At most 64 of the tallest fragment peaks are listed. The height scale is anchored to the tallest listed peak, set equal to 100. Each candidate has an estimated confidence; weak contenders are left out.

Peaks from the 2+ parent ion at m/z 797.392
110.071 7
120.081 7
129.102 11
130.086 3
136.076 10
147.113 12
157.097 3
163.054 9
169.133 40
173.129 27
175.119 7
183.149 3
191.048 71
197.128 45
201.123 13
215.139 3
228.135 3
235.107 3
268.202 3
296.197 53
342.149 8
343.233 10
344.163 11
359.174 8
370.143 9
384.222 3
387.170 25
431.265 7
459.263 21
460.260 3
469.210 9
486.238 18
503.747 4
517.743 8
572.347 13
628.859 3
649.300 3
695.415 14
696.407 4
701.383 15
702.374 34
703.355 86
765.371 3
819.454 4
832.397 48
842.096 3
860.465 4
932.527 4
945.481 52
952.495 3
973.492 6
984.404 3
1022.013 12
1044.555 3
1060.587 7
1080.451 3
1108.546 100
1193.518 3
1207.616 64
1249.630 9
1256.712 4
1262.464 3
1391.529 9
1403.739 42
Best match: [Carbamyl]-M[Oxidation]PVVYLEPC[Carbamidomethyl]AVTR, probability 0.99
Elemental formula: C69H112N18O21S2
Explained intensity: 77%
Protein match: MAX gene-associated protein (MGA, Q8IWI9)
Order not fixed by the main ion series: P2-V3, P8-T12
Assignments: 175.119 -> y1; 703.355 -> y6; 832.397 -> y7; 945.481 -> y8; 1108.546 -> y9; 1207.616 -> y10; 1403.739 -> y12; 702.374 -> y12^2; 191.048 -> b1; 387.170 -> b3; 486.238 -> b4; 649.300 -> b5; 163.054 -> a1; 359.174 -> a3; 169.133 -> internal-PV-CO; 173.129 -> internal-VT-CO; 197.128 -> internal-PV; 201.123 -> internal-VT; 296.197 -> internal-PVV; 459.263 -> internal-PVVY; 572.347 -> internal-PVVYL; 701.383 -> internal-PVVYLE; 136.076 -> immonium Y

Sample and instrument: The sample originates from Homo sapiens. The study identifies SUMO-2 target proteins whose SUMOylation changes under replication stress in human cells. U2OS cells expressing His10-SUMO-2 were treated with hydroxyurea for 0, 2 or 24 hours, with parental U2OS cells as purification control, in five biological replicates; a site-specific approach mapped SUMO-2 acceptor lysines. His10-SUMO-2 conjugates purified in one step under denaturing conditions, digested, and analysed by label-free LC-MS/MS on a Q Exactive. The sample: strain: U2OS; treatment: hydroxyurea; time: 2 h; extract: His10-SUMO-2 conjugate purification (denaturing). The proteins underwent trypsin digestion. The spectra were recorded with HCD fragmentation.